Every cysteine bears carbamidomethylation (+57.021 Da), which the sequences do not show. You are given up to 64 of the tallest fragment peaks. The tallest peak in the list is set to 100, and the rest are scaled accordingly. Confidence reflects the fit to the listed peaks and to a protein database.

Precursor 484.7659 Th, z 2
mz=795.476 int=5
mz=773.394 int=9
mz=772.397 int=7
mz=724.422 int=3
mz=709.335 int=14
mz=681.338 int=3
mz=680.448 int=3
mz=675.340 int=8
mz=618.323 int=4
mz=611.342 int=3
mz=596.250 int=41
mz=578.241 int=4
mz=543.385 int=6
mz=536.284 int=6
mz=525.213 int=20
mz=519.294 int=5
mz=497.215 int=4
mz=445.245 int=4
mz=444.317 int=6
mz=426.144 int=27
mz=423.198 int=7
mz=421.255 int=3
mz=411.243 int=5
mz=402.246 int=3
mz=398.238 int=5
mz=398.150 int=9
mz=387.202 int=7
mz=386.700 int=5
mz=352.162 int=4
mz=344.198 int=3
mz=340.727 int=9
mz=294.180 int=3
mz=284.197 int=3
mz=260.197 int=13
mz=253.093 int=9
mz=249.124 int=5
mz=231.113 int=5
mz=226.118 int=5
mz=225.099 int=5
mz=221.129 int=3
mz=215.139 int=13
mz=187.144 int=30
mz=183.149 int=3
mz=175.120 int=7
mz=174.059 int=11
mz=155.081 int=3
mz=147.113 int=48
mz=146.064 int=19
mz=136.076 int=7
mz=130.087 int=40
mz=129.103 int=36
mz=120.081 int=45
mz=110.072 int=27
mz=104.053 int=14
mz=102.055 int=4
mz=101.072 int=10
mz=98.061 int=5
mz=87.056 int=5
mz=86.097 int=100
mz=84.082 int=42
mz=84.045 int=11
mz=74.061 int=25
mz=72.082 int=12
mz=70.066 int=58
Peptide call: [Acetyl]-MDHVALLK
Reliability: 99%
Theoretical neutral mass: 967.5161 Da | Error: +1.2 ppm | Share of listed intensity explained: 63% | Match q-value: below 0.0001 | Precursor neutral mass: 967.517 Da | Residues whose order the peaks leave open: none
Fragment assignments: 86.097 [immonium L/I]; 147.113 [y(1)]; 84.082 [immonium K-NH3]; 596.250 [b(5)]; 130.087 [y(1)-NH3]; 129.103 [y(1)-H2O]; 426.144 [b(3)]; 110.072 [immonium H]; 525.213 [b(4)]; 146.064 [a(1)]; 104.053 [immonium M]; 709.335 [b(6)]; 260.197 [y(2)]; 72.082 [immonium V]; 174.059 [b(1)]; 340.727 [y(6)²⁺]; 398.150 [a(3)]; 253.093 [DH internal]; 423.198 [DHVA internal]; 543.385 [y(5)]; 444.317 [y(4)]; 398.238 [y(7)²⁺]; 795.476 [y(7)]; 225.099 [DH-CO internal]; 352.162 [DHV internal]; 497.215 [a(4)]; 578.241 [b(5)-H2O]; 680.448 [y(6)]; 284.197 [VAL internal]; 421.255 [HVAL internal]; 681.338 [a(6)]

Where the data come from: enzyme=trypsin. Fragmentation was carried out by HCD.